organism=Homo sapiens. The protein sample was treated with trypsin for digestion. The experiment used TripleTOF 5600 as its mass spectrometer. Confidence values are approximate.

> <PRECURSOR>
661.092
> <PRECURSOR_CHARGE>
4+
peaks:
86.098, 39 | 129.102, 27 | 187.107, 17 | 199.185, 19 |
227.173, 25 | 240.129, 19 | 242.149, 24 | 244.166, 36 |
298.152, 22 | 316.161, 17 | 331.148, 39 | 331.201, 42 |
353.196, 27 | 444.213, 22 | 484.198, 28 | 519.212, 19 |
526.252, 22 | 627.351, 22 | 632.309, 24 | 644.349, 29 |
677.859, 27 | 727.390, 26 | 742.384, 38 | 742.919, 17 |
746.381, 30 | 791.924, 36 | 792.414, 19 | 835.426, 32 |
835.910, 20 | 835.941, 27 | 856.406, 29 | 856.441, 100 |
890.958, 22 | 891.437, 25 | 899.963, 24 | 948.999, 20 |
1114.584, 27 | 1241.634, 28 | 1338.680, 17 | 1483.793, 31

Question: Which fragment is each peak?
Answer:
244.166	y2 +PK
331.201	y3 +S
644.349	y6 +LAE
856.441	y8 +PD
1241.634	y11 +QEK
677.859	y12^2+ +L
1483.793	y13 +E
742.384	y13^2+
791.924	y14^2+ +V
835.426	y15^2+ +S
948.999	y17^2+ +VQ
227.173	b2 +LL
632.309	b6
129.102	y1-H2O
890.958	y16-NH3^2+
727.390	b7-H2O
187.107	SV internal
242.149	LQ internal
526.252	PDLAE internal
86.098	imm(L/I)

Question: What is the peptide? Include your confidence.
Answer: LLSTC[Carbamidomethyl]GLVQSVELQEKPDLAESPK (0.99)